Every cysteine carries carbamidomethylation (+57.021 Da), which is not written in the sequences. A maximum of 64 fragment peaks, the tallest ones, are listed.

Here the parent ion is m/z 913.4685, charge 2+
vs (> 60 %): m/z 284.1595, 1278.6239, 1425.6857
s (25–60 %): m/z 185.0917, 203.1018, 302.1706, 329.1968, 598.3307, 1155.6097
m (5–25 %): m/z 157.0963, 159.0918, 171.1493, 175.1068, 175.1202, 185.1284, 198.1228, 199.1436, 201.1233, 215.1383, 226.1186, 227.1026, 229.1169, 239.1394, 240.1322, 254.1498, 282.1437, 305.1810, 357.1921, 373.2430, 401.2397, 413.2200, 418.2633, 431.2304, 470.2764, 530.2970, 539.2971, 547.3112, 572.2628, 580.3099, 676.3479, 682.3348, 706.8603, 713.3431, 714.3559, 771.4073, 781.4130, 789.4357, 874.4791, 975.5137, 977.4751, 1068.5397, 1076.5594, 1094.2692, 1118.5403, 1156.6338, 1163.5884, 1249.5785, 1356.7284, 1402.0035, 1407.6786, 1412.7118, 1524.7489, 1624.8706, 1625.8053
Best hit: TTVVFN[Deamidated]STWLEELGTK
Probability correct: 99%
Modified residues: deamidation on N6 | Calculated mass: 1824.9145 Da | Mass error: +4.3 ppm | Explained intensity: 61% | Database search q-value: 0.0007 | Protein's organism: Aquifex aeolicus | Neutral mass: 1824.922 Da
Ion assignments:
y3 +GTK: 305.1810
y4 +L: 418.2633
y5 +E: 547.3112
y6 +E: 676.3479
y7 +L: 789.4357
y8 +W: 975.5137
y9 +T: 1076.5594
y10 +S: 1163.5884
y11 +N[Deamidated]: 1278.6239
y12 +F: 1425.6857
y12(2+): 713.3431
y13 +V: 1524.7489
b2 +TT: 203.1018
b3 +V: 302.1706
b4 +V: 401.2397
y12-18: 1407.6786
b2-18: 185.0917
b3-18: 284.1595
b5-18: 530.2970
a2: 175.1068
a4: 373.2430
VV-28 internal: 171.1493
VV internal: 199.1436
TV internal: 201.1233
imm(W): 159.0918

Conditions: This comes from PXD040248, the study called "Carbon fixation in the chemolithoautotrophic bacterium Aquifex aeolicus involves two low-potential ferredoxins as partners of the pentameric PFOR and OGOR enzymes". The sample is from Aquifex aeolicus. Sample details: strain: VF5; material: cells; medium: SME mineral medium with H2/CO2 and thiosulfate; time: late exponential phase; extract: soluble fraction. Digestion was done with trypsin. Instrument = Q Exactive; fragmentation = HCD.